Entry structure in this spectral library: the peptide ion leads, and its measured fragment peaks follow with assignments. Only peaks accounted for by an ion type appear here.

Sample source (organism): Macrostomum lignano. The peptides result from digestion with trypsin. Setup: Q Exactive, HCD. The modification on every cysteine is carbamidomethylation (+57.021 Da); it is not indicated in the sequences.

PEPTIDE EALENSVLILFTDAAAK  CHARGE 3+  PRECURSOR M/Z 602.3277
-----
[102.055,112] = a1
[120.081,830] = Imm-F
[129.102,186] = y1-H2O
[147.113,173] = y1
[173.091,155] = a2
[199.180,328] = internal LI-CO
[201.087,193] = b2
[202.082,108] = internal NS
[218.150,308] = y2
[227.175,179] = internal LI
[243.134,183] = internal LE
[244.092,119] = internal EN
[288.119,162] = internal TDA
[289.187,282] = y3
[296.160,136] = b3-H2O
[360.224,349] = y4
[475.250,289] = y5
[576.298,574] = y6
[626.276,229] = b6-H2O
[644.287,138] = b6
[723.366,1000] = y7
[726.330,153] = b7-NH3
[836.451,679] = y8
[949.533,169] = y9
-----
Estimated confidence: confident

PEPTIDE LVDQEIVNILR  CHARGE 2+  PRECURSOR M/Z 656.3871
-----
[101.072,202] = Imm-Q
[175.119,324] = y1
[185.165,1000] = a2
[213.160,292] = b2
[244.093,392] = internal DQ
[288.203,116] = y2
[328.187,108] = b3
[373.136,189] = internal DQE
[515.331,224] = y4
[614.400,468] = y5
[727.484,456] = y6
[856.526,365] = y7
[967.561,101] = y8-NH3
[984.585,237] = y8
[1099.612,699] = y9
-----
Estimated confidence: confident